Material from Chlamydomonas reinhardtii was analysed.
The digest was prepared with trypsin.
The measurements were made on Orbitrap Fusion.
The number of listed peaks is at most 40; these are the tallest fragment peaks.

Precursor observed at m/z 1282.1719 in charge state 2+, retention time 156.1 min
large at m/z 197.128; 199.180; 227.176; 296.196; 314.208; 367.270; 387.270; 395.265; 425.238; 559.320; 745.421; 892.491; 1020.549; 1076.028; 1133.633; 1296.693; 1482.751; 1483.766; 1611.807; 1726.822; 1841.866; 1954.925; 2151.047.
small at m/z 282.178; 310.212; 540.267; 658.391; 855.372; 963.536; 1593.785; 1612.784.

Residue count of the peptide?
Peptide length = 24 residues.

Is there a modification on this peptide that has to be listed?
None.

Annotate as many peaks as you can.
387.270  y3+
559.320  y5+
658.391  y6+
745.421  y7+
892.491  y8+
963.536  y9+
1020.549  y10+
1133.633  y11+
1296.693  y12+
1482.751  y14+
1611.807  y15+
1726.822  y16+
1841.866  y17+
1954.925  y18+
2151.047  y20+
1076.028  y20++
227.176  b2+
314.208  b3+
1593.785  y15-H2O+
296.196  b3-H2O+
395.265  b4-H2O+
199.180  a2+
197.128  internal VP
310.212  internal PVL
425.238  internal PVLD
540.267  internal PVLDD
1483.766  y14+ iso1

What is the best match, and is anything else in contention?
{"ILSVPVLDDEGEYLGAFSVGDVLR": "99%"}

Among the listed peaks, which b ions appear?
b2 and b3.

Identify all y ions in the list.
y3, y5, y6, y7, y8, y9, y10, y11, y12, y14, y15, y16, y17, y18 and y20.

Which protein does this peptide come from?
CBS domain-containing protein (CHLRE_12g528000v5, A8J5B8), residues 52 to 75 (other genes whose proteins hold it: 1).

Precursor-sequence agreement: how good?
m/z calculated: 1282.1681. Resulting error: +2.9 ppm.